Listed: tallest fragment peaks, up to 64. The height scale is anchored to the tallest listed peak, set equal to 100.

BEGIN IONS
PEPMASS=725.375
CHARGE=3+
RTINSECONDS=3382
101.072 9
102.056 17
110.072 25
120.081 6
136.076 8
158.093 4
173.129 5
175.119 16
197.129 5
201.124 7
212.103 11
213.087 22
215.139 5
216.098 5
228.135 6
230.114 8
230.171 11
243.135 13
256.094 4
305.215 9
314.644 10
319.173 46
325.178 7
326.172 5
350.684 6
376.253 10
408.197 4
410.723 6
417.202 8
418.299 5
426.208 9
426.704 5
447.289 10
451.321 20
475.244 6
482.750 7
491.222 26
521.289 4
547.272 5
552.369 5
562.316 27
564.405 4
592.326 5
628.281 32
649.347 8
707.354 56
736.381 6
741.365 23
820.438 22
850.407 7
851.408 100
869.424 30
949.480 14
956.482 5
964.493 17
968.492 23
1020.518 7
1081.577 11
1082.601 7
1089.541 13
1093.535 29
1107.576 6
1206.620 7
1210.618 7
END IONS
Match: [TMTpro]-AADSSDLELVQLHGN[Deamidated]GSR
Confidence in the match: very high, 99%
Formula: C84[13C]7H149N25[15N]2O34
Monoisotopic mass: 2173.0936 Da
Bonds covered: 15 of 17
Measured neutral mass: 2173.103 Da
Fragment assignments: 175.12 y1+, 319.17 y3+, 491.22 y5+, 628.28 y6+, 314.64 y6++, 741.37 y7+, 869.42 y8+, 968.49 y9+, 1081.58 y10+, 1210.62 y11+, 376.25 b1+, 447.29 b2+, 562.32 b3+, 649.35 b4+, 736.38 b5+, 851.41 b6+, 964.49 b7+, 1093.54 b8+, 1206.62 b9+, 158.09 y1-NH3+, 426.21 y8-H2O++, 426.70 y8-NH3++, 215.14 int LE-CO, 228.14 int VQ, 243.14 int LE, 101.07 imm Q, 102.06 imm E, 110.07 imm H, 305.22 tag ion

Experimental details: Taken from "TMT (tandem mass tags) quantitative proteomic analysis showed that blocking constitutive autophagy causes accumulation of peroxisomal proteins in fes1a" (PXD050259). Organism(s): Arabidopsis thaliana. Recorded for this sample: material: seedlings; medium: MS solid medium. Protein digestion was performed with trypsin. Acquisition: HCD on Q Exactive HF.